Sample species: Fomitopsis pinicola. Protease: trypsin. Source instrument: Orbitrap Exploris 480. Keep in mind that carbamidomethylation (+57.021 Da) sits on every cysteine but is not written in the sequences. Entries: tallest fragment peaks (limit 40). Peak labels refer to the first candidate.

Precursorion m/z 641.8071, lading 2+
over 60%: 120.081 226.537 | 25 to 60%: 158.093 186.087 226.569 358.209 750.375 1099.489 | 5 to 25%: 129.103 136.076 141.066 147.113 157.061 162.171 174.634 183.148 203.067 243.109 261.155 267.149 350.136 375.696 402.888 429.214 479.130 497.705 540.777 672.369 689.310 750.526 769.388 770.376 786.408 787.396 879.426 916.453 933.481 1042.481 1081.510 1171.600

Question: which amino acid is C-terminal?
K, lysine.

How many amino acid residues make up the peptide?
The peptide is 11 residues long.

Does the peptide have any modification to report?
No modifications to list.

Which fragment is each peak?
| m/z | ion |
|---|---|
| 147.113 | y(1) +K |
| 261.155 | y(2) +N |
| 358.209 | y(3) +P |
| 672.369 | y(6) +GKE |
| 786.408 | y(7) +N |
| 933.481 | y(8) +F |
| 540.777 | y(9)²⁺ +F |
| 203.067 | b(2) +SD |
| 350.136 | b(3) +F |
| 129.103 | y(1)-H2O |
| 769.388 | y(7)-NH3 |
| 916.453 | y(8)-NH3 |
| 120.081 | immonium F |

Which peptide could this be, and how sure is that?
SDFFNGKEPNK (0.99)

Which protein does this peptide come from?
Transcriptional coregulator SSA1 (DAEQUDRAFT_812313, A0A165PFM6, Daedalea quercina), residues 351 to 361; number of other genes with the same peptide: 1.

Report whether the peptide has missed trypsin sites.
1 altogether: after K7.